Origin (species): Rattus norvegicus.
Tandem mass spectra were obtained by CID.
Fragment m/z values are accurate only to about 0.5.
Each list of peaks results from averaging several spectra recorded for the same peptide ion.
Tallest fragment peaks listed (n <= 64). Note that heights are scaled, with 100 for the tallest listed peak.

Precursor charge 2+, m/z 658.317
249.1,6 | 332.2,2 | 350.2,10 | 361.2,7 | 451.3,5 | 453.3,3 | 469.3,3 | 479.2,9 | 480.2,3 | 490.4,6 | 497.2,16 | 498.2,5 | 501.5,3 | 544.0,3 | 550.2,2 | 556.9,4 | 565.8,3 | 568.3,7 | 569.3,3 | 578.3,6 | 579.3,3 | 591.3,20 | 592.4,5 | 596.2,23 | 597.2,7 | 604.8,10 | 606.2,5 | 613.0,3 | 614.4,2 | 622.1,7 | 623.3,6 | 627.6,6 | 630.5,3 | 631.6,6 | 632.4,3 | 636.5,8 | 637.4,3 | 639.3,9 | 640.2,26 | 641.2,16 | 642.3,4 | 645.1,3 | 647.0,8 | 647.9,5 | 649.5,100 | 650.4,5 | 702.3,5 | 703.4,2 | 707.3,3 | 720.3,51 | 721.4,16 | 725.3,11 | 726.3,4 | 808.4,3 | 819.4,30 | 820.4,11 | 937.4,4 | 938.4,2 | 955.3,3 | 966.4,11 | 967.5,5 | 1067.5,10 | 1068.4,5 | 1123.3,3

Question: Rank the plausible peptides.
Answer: Q[-17.0265]HTFVETESVR
Confidence in the match: 99%
Other candidates: -

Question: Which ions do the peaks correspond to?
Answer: b2 (249.1); b3-H2O (332.2); b3 (350.2); y3 (361.2); b4-H2O (479.2); b4 (497.2); b4 13C (498.2); a5 (568.3); b5-H2O (578.3); y5 (591.3); y5 13C (592.4); b5 (596.2); b5 13C (597.2); precursor-H2O^2+ (649.5); y6-H2O (702.3); b6-H2O (707.3); y6 (720.3); y6 13C (721.4); b6 (725.3); b6 13C (726.3); b7-H2O (808.4); y7 (819.4); y7 13C (820.4); b8-H2O (937.4); b8 (955.3); y8 (966.4); y8 13C (967.5); y9 (1067.5); y9 13C (1068.4)